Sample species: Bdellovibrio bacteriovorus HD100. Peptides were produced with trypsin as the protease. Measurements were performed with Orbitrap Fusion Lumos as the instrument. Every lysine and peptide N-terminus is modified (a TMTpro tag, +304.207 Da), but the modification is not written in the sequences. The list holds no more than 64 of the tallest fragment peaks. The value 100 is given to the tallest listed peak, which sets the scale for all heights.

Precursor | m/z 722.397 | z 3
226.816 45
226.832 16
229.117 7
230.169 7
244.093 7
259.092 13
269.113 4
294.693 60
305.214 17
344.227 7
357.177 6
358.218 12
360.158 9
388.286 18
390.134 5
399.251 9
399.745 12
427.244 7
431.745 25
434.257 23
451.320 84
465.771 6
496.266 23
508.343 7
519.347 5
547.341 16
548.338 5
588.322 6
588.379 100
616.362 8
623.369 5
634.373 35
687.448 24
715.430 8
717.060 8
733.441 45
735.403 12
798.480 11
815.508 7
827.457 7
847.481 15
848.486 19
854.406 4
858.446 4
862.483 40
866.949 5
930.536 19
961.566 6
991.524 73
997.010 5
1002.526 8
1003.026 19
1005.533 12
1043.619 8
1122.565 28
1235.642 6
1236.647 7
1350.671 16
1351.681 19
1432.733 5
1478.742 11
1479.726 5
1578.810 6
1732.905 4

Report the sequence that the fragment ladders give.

The precursor, m/z 722.397 with charge state 3+, has neutral mass 2164.169 Da.

y series (read from the C-terminus; start 19.018, water plus a proton):
y1 451.320: +432.302 = K(+304.21)
y2 588.379: +137.059 = H
y3 687.448: +99.069 = V
y4 815.508: +128.060 = Q
y5 930.536: +115.028 = D
y6 1043.619: +113.083 = L/I
y? 1432.733: +389.114 = a gap of unknown composition
Delta mass, final y ion to intact peptide (MH+): 732.44 = a gap of unknown composition

The b ions, taken from the N-terminus, build up from a proton (1.007):
b1 434.257: +433.250 = E with the terminal +304.21
b2 547.341: +113.084 = L/I
b3 634.373: +87.032 = S
b4 733.441: +99.068 = V
b5 862.483: +129.042 = E
b6 991.524: +129.041 = E
b7 1122.565: +131.041 = M
b8 1235.642: +113.077 = L/I
b9 1350.671: +115.029 = D
b10 1478.742: +128.071 = Q
From: last b ion; to: whole peptide (MH+ - H2O); difference: 668.42 = a gap of unknown composition

The assignment is ELSVEEMLDQVHK, and calculation gives its mass as 2164.170 Da. The ladders do not distinguish L from I.

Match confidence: 99%
Identified fragments: 229.12 internal VE, 244.09 internal DQ, 259.09 internal EE, 294.69 y2(2+), 305.21 cleaved tag, 344.23 y3(2+), 357.18 internal LDQ, 360.16 internal MLD, 390.13 internal EEM, 399.75 y4-17(2+), 434.26 b1, 451.32 y1, 465.77 y5(2+), 519.35 a2, 547.34 b2, 588.38 y2, 616.36 b3-18, 634.37 b3, 687.45 y3, 715.43 b4-18, 733.44 b4, 798.48 y4-17, 815.51 y4, 862.48 b5, 930.54 y5, 991.52 b6, 1043.62 y6, 1122.57 b7, 1235.64 b8, 1236.65 b8 iso1, 1350.67 b9, 1351.68 b9 iso1, 1432.73 y9, 1478.74 b10